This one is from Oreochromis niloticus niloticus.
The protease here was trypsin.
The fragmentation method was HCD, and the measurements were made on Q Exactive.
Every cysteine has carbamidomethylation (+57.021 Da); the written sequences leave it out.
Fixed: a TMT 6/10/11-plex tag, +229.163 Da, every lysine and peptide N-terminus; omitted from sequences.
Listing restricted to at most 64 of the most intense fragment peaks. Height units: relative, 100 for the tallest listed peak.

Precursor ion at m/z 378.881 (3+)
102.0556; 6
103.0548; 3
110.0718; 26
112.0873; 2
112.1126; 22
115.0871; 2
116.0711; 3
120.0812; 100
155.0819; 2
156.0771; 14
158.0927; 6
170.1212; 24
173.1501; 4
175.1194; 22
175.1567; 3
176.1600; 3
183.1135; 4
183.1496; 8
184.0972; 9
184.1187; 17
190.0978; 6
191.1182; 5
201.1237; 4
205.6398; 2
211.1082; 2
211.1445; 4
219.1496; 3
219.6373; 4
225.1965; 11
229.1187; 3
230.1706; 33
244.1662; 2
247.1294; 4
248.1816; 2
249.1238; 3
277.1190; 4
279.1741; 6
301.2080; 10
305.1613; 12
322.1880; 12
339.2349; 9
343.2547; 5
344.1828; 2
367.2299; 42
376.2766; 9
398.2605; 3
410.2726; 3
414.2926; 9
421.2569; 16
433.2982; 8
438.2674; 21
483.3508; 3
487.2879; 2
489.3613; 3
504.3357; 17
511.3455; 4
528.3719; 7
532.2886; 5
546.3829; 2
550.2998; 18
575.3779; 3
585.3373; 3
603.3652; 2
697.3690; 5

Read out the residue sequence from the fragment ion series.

A precursor at m/z 378.881 with charge 3+ means a neutral mass of 1133.621 Da.

y series | from C-terminus | start H2O + H+ (19.018):
y1 175.1194: +156.1016 = R
y2 322.1880: +147.0686 = F
y3 421.2569: +99.0689 = V
y4 550.2998: +129.0429 = E
y5 697.3690: +147.0692 = F
Between the last y ion and the whole peptide (MH+): 437.26 = perhaps A + H, after taking off the terminal +229.16 (order unknown)

b fragments, read from the N-terminus, starting with one proton (1.007):
b1 367.2299: +366.2226 = H with the terminal +229.16
b2 438.2674: +71.0375 = A
b3 585.3373: +147.0699 = F

The peptide matched here is HAFEVFR; its mass is calculated as 1133.618 Da.

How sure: 99%
What each peak is: y1+ = 175.12; y2+ = 322.19; y3+ = 421.26; y4+ = 550.30; y5+ = 697.37; b1+ = 367.23; b1++ = 184.12; b2+ = 438.27; b2++ = 219.64; b3+ = 585.34; y1-NH3+ = 158.09; y2-NH3+ = 305.16; y4-H2O+ = 532.29; a1+ = 339.23; a2+ = 410.27; int(EV-CO) = 201.12; int(EV-H2O) = 211.11; int(EV) = 229.12; int(FE-CO) = 249.12; int(FE) = 277.12; imm E = 102.06; imm H = 110.07; imm R-NH3 = 112.09; imm F = 120.08; whole tag = 230.17